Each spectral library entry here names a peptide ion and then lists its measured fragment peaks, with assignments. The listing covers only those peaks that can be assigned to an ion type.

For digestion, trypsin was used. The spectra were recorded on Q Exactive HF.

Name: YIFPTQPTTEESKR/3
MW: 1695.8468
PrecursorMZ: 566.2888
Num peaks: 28
120.081 30 imm(F)
136.076 100 imm(Y)
158.092 4 y_1-NH3
171.113 20 internal PT-CO
175.119 25 y_1
181.097 15 internal PT-H2O
199.107 18 internal PT
212.103 8 internal TQ-H2O
217.133 8 internal FP-CO
230.113 7 internal TQ
245.128 9 internal FP
249.160 79 a_2
277.156 22 b_2
309.156 22 internal PTQ-H2O
327.167 10 internal PTQ
346.176 6 internal FPT
390.247 10 y_3
474.238 11 y_8^2
519.290 13 y_4
529.267 4 y_9-H2O^2
648.337 5 y_5
749.374 13 y_6
850.424 9 y_7
929.462 6 y_8-H2O
947.481 76 y_8
1058.506 4 y_9-NH3
1075.530 5 y_9
1176.567 7 y_10
Confidence: 99%